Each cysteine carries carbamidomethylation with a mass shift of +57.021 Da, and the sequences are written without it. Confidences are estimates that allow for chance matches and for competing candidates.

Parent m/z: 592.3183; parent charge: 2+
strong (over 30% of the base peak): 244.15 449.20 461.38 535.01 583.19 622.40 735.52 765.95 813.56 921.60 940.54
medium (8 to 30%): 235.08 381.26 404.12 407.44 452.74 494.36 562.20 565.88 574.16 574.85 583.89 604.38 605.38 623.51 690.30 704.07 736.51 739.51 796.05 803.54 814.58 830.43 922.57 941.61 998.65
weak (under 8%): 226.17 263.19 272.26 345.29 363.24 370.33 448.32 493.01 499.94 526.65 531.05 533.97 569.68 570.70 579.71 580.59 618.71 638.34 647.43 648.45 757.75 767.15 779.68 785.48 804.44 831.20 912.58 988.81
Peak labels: 244.15 -> y2+, 381.26 -> y3+, 494.36 -> y4+, 622.40 -> y5+, 735.52 -> y6+, 921.60 -> y7+, 461.38 -> y7++, 535.01 -> y8++, 263.19 -> b2+, 449.20 -> b3+, 562.20 -> b4+, 690.30 -> b5+, 803.54 -> b6+, 940.54 -> b7+, 226.17 -> y2-H2O+, 363.24 -> y3-H2O+, 604.38 -> y5-H2O+, 785.48 -> b6-H2O+, 235.08 -> a2+, 912.58 -> a7+, 583.19 -> p-H2O++, 623.51 -> y5+ 13C, 736.51 -> y6+ 13C, 804.44 -> b6+ 13C, 922.57 -> y7+ 13C, 941.61 -> b7+ 13C
Hits:
  DFWIQLHPK, very strong, 99%
Modified residues: none | Chemical formula: C58H82N14O13 | Precursor mass error: +2.9 ppm | Intensity explained: 66% | Source protein: Penicillin-binding protein 3 (pbpC, A0A0H3KGQ6) | Location: 127-135 | Observed mass: 1182.622 Da

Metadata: Organism(s): Staphylococcus aureus subsp. aureus str. Newman. Sample conditions: strain: Newman; material: cells; medium: chemically defined medium without methionine; treatment: methionine addition after methionine deprivation; dose: 10 mM methionine; time: 240 min after methionine addition; method: Orbitrap Elite, label-free. The proteins had been digested by trypsin. Ion dissociation was performed by CID. MS2 resolution: low (0.5 m/z tolerance).